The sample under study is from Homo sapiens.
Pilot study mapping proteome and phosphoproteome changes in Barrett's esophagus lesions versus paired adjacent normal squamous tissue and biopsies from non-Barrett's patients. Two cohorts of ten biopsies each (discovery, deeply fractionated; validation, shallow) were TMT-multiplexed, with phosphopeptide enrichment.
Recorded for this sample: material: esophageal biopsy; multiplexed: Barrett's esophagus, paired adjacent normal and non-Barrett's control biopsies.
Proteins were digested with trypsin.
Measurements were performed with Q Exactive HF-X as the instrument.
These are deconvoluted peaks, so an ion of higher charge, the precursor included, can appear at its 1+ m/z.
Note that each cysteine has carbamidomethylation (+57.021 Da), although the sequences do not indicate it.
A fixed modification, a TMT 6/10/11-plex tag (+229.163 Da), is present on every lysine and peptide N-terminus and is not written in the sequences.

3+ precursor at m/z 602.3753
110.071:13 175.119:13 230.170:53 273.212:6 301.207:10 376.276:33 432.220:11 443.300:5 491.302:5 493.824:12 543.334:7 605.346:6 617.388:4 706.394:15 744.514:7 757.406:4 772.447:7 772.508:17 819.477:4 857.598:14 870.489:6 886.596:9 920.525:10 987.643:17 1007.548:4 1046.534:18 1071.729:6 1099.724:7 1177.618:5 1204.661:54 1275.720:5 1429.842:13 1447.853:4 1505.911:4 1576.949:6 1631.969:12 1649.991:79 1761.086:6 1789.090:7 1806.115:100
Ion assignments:
mz,ion
376.276,y1
491.302,y2
605.346,y3
706.394,y4
819.477,y5
920.525,y6
301.207,b1
772.508,b3
443.300,b4^2+
493.824,b5^2+
1099.724,b6
1429.842,b9
273.212,a1
744.514,a3
1071.729,a6
230.170,intact tag
Matches: {"ANKITITNDK": "99%"}
Monoisotopic mass: 1804.1027 Da; Intensity explained: 34%; Bond coverage: 8 of 9; Neutral mass: 1804.104 Da